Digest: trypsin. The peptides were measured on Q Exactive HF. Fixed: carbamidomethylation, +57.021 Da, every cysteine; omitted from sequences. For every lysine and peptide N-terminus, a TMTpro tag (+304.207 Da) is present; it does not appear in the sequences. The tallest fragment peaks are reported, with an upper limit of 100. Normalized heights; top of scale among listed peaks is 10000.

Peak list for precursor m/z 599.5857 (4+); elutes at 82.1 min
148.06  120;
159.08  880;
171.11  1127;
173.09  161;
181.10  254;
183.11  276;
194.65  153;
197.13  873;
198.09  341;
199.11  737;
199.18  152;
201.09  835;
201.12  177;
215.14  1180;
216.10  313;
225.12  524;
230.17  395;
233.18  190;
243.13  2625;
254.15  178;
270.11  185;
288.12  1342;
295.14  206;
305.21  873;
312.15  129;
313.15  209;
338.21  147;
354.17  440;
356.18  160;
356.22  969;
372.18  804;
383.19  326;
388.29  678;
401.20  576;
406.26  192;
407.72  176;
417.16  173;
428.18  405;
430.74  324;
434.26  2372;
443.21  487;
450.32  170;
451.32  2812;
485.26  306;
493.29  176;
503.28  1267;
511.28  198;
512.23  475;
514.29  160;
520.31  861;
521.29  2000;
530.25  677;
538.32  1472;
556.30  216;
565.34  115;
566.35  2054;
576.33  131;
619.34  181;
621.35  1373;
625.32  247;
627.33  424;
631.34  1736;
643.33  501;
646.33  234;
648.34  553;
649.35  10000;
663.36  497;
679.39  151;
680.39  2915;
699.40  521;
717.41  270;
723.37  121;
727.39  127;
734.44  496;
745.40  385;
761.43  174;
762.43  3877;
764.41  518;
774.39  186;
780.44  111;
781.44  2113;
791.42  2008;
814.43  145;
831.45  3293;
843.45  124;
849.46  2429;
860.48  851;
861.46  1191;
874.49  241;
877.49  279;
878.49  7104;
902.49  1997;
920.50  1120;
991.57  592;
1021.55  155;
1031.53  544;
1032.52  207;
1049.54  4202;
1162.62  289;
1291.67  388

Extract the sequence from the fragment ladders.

In neutral form, the 4+ precursor at m/z 599.5857 has a mass of 2394.314 Da.

The y ions, taken from the C-terminus, build up from water plus a proton (19.018):
y1 451.32: +432.30 = K(+304.21)
y2 566.35: +115.03 = D
y3 680.39: +114.04 = N
y4 781.44: +101.05 = T
y5 878.49: +97.05 = P
y6 991.57: +113.08 = L/I
Step from the final y ion to the whole peptide (MH+): 1403.75 = a stretch of undetermined residues

b series, read from the N-terminus, beginning at a proton (1.007):
b1 434.26: +433.25 = E with the terminal +304.21
b2 521.29: +87.03 = S
b3 649.35: +128.06 = Q
b4 762.43: +113.08 = L/I
b5 849.46: +87.03 = S
b6 920.50: +71.04 = A
b7 1049.54: +129.04 = E
b8 1162.62: +113.08 = L/I
b9 1291.67: +129.05 = E

b 1291.67 plus y 991.57 differs from the neutral mass plus two protons by 113.09 = L/I

The peptide that matches is ESQISAEIELLPTNDK, with a calculated mass of 2394.314 Da. Caveat: nothing in these steps tells L from I.

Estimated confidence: near certain
Fragment ions: 159.08 int(SA) | 171.11 int(PT-CO) | 173.09 int(AE-CO) | 181.10 int(PT-H2O) | 183.11 int(IS-H2O) | 198.09 int(SQ-H2O) | 199.11 int(PT) | 201.09 int(AE) | 201.12 int(IS) | 215.14 int(EI-CO) | 216.10 int(SQ) | 225.12 int(EI-H2O) | 243.13 int(EI) | 270.11 int(SAE-H2O) | 288.12 int(SAE) | 295.14 int(PTN-H2O) | 305.21 intact tag | 313.15 int(PTN) | 338.21 int(IEL-H2O) | 354.17 int(EIE-H2O) | 356.22 int(IEL) | 372.18 int(EIE) | 401.20 int(ISAE) | 406.26 a1 | 428.18 int(PTND) | 430.74 y5-H2O²⁺ | 434.26 b1 | 443.21 int(AEIE) | 451.32 y1 | 485.26 int(EIEL) | 493.29 a2 | 503.28 b2-H2O | 521.29 b2 | 566.35 y2 | 621.35 a3 | 631.34 b3-H2O | 649.35 b3 | 663.36 y3-NH3 | 680.39 y3 | 734.44 a4 | 745.40 b4-NH3 | 762.43 b4 | 764.41 y4-NH3 | 781.44 y4 | 831.45 b5-H2O | 849.46 b5 | 860.48 y5-H2O | 861.46 y5-NH3 | 878.49 y5 | 902.49 b6-H2O | 920.50 b6 | 991.57 y6 | 1021.55 a7 | 1031.53 b7-H2O | 1032.52 b7-NH3 | 1049.54 b7 | 1162.62 b8 | 1291.67 b9